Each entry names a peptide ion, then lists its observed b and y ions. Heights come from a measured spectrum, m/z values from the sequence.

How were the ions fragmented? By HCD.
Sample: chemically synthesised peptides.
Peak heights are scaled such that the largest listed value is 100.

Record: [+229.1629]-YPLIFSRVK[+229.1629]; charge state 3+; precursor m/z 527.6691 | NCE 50
BEGIN PEAKS
376.276 41 [y1]
393.234 100 [b1]
433.276 2 [y5++]
475.344 25 [y2]
489.819 2 [y6++]
490.286 26 [b2]
594.887 9 [y8++]
603.370 48 [b3]
631.445 2 [y3]
716.454 12 [b4]
718.477 2 [y4]
865.546 5 [y5]
978.630 4 [y6]
1091.714 3 [y7]
1188.767 5 [y8]
END PEAKS

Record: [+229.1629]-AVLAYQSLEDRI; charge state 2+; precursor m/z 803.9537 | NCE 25
BEGIN PEAKS
288.203 100 [y2]
301.207 37 [b1]
400.276 67 [b2]
403.230 47 [y3]
513.360 39 [b3]
584.397 40 [b4]
732.389 18 [y6]
738.406 79 [b11++]
860.447 13 [y7]
875.519 23 [b6]
1023.511 20 [y8]
1094.548 22 [y9]
1204.677 32 [b9]
1207.632 27 [y10]
1306.700 19 [y11]
1319.704 33 [b10]
END PEAKS

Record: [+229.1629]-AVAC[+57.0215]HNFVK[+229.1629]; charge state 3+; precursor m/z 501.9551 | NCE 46
BEGIN PEAKS
301.207 62 [b1]
376.276 79 [y1]
384.705 6 [b5++]
400.276 91 [b2]
441.726 9 [b6++]
471.313 100 [b3]
475.344 33 [y2]
622.413 18 [y3]
631.344 64 [b4]
736.456 7 [y4]
END PEAKS